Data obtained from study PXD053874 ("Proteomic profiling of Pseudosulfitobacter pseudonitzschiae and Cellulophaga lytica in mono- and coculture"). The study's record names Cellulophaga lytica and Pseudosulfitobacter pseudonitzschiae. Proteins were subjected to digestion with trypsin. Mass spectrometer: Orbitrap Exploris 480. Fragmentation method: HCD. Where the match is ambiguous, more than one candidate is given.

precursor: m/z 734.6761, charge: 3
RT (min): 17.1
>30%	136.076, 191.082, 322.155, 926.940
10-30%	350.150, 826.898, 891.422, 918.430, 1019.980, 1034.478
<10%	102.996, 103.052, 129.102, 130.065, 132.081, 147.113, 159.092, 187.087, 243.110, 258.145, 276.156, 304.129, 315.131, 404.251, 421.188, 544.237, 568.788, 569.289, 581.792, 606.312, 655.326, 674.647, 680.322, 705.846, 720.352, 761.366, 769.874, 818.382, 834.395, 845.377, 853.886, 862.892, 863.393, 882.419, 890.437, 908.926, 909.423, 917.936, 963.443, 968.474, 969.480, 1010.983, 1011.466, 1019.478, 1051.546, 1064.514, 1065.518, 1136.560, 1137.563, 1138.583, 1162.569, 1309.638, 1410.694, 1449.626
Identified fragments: 147.11 (y1) | 276.16 (y2) | 404.25 (y3) | 606.31 (y5) | 720.35 (y6) | 834.40 (y7) | 963.44 (y8) | 1034.48 (y9) | 1162.57 (y10) | 581.79 (y10++) | 1309.64 (y11) | 655.33 (y11++) | 1410.69 (y12) | 705.85 (y12++) | 769.87 (y13++) | 826.90 (y14++) | 891.42 (y15++) | 926.94 (y16++) | 1019.98 (y17++) | 680.32 (y17+++) | 350.15 (b2) | 421.19 (b3) | 129.10 (y1-H2O) | 258.15 (y2-H2O) | 761.37 (y13-NH3++) | 818.38 (y14-NH3++) | 882.42 (y15-H2O++) | 917.94 (y16-H2O++) | 918.43 (y16-NH3++) | 1010.98 (y17-H2O++) | 1011.47 (y17-NH3++) | 322.16 (a2) | 243.11 (int NQ) | 315.13 (int AEN) | 136.08 (imm Y) | 159.09 (imm W)
Candidates, best first:
1) YWAENQTFKAENNSDKEK: 99%
PTMs: none; Elemental formula: C96H140N26O34; Calculated monoisotopic mass: 2201.0025 Da; Mass error: +1.8 ppm; Cleavages seen: 16 of 17; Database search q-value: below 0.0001; From protein: Leucine--tRNA ligase (leuS, F0RDI9); Protein positions: 15-32; Organism: Cellulophaga lytica